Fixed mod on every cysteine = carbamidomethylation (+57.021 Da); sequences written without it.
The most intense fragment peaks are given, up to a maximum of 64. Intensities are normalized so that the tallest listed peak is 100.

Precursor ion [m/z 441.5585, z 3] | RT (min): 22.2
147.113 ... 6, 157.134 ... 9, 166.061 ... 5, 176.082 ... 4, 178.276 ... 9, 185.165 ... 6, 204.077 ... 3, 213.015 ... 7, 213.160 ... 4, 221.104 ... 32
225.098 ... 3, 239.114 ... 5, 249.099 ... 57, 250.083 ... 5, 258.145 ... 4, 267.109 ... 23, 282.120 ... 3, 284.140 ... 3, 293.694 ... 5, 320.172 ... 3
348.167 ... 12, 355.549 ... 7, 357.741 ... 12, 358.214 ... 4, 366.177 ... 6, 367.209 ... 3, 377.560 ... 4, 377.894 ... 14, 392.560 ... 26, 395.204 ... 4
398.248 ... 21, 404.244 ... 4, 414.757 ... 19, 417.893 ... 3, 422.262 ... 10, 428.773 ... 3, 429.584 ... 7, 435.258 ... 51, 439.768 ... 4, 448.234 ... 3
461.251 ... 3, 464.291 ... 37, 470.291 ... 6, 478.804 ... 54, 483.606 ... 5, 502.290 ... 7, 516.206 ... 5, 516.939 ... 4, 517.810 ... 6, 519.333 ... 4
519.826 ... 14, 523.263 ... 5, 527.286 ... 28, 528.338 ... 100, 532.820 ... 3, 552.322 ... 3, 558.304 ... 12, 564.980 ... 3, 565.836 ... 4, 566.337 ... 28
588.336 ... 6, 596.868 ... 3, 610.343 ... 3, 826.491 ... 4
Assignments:
y1: 147.113
y3: 461.251
y4: 558.304
b2: 225.098
b3: 282.120
b4: 395.204
b5: 523.263
y2-NH3: 258.145
a4: 367.209
Proposed peptides: {"SHGLQNQPWQK": "fairly high, 90%"}
PTMs: none
Chemical formula: C58H87N19O17
Precursor mass error: +0.7 ppm
Bonds covered: 7 of 10
Protein match: Transcriptional repressor NF-X1 (NFX1, Q12986)
Organism: Homo sapiens
Neutral mass: 1321.654 Da
Order not shown by the fragments: S1-H2, N6-Q7, W9-Q10

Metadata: Organisms in this study: Homo sapiens and Mus musculus. The sample: genotype: JMJD5 wild type. The digesting enzyme was trypsin. Instrument = Orbitrap Fusion Lumos; fragmentation = HCD.